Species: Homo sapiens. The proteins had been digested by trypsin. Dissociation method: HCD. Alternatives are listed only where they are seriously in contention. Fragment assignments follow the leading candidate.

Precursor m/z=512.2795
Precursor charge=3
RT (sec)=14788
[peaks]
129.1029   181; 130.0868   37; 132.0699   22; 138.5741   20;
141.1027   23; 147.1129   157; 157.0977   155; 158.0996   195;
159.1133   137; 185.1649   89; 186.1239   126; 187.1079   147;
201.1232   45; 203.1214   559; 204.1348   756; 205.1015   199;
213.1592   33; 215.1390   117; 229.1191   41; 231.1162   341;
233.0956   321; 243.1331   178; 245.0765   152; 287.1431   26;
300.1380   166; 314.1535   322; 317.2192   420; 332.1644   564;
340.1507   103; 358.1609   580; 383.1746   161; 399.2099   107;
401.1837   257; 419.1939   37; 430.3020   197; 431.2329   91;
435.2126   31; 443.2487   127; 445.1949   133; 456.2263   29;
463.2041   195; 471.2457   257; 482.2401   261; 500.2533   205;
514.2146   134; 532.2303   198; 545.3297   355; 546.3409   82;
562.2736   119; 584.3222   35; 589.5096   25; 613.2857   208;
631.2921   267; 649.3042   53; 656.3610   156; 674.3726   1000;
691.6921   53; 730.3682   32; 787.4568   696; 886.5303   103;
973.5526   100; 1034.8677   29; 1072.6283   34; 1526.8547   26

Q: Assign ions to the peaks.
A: 147.1129: y1 +K, 204.1348: y2 +G, 317.2192: y3 +I, 159.1133: y3^2+, 430.3020: y4 +L, 545.3297: y5 +D, 674.3726: y6 +E, 787.4568: y7 +L, 886.5303: y8 +V, 973.5526: y9 +S, 1072.6283: y10 +V, 231.1162: b2 +MV, 332.1644: b3 +T, 463.2041: b4 +M, 562.2736: b5 +V, 649.3042: b6 +S, 129.1029: y1-18, 130.0868: y1-17, 186.1239: y2-18, 187.1079: y2-17, 656.3610: y6-18, 314.1535: b3-18, 445.1949: b4-18, 631.2921: b6-18, 730.3682: b7-18, 203.1214: a2, 435.2126: a4, 185.1649: internal VL-28, 201.1232: internal VT, 205.1015: internal TM-28, 213.1592: internal VL, 215.1390: internal LE-28, 229.1191: internal DL, 233.0956: internal TM, 243.1331: internal LE, 245.0765: internal ED, 340.1507: internal LED-18, 358.1609: internal LED, 419.1939: internal TMVS, 431.2329: internal VTMV, 471.2457: internal LEDL

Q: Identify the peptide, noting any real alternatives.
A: MVTMVSVLEDLIGK
Confidence: 0.99

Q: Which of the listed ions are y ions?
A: y1, y2, y3, y4, y5, y6, y7, y8, y9 and y10.

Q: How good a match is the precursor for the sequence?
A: The m/z calculates to 512.2788, so the error is +1.3 ppm.

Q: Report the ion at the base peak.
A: The ion y6 gives the peak at m/z 674.3726; it corresponds to the last 6 residues (EDLIGK), charge 1+.